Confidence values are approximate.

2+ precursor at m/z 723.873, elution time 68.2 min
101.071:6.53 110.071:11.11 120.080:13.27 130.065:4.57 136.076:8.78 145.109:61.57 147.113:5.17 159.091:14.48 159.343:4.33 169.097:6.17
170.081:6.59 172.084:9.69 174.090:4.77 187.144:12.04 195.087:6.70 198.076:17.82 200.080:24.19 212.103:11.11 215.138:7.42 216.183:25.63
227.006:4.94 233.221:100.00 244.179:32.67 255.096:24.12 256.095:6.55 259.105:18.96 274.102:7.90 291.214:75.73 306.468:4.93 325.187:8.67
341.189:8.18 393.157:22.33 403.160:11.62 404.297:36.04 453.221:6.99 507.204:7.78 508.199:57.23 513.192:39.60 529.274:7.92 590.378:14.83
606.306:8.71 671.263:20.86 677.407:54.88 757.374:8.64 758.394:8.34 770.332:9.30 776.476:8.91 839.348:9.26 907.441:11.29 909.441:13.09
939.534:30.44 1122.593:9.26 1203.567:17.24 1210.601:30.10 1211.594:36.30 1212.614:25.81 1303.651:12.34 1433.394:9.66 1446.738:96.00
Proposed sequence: [iTRAQ4plex]-VC[Methylthio]N[Deamidated]YVSWIK[iTRAQ4plex]
How sure: 0.99
Modified residues: an iTRAQ 4-plex tag on the N-terminus, methylthio (MMTS) blocking on C2, deamidation on N3 and an iTRAQ 4-plex tag on K9; Explained intensity: 49%; Bond coverage: 7 of 8; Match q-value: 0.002; Taxon: Bos taurus; Residues whose order the peaks leave open: C2-N3
What each peak is: 136.08 imm(Y), 145.11 whole tag, 159.09 imm(W), 216.18 a_1, 244.18 b_1, 291.21 y_1, 404.30 y_2, 508.20 b_3, 590.38 y_3, 671.26 b_4, 677.41 y_4, 770.33 b_5, 776.48 y_5, 839.35 b_6-H2O, 939.53 y_6, 1203.57 y_8, 1446.74 prec

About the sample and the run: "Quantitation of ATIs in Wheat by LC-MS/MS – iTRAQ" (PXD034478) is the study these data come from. The study's record names Triticum aestivum and Triticum turgidum subsp. durum. Amylase/trypsin inhibitors (ATIs) were silenced in common wheat (Bobwhite, by RNAi) and durum wheat (Svevo, by CRISPR-Cas9 editing), and controls and silenced lines were compared by several LC-MS/MS quantitation approaches. In this iTRAQ dataset each durum or common wheat repetition combined the control cultivar (two channels) and one silenced line (two channels) in a 4-plex, fractionated into 12 high-pH fractions. Conditions of this sample: material: wholemeal flour (grain); extract: total extractable protein (50% 1-propanol, Tris-HCl, DTT), tryptic peptides; itraq mix: control cultivar (114, 116) and ATI-silenced line (115, 117). Protein digestion was performed with trypsin. The mass spectrometer used for acquisition was Q Exactive HF.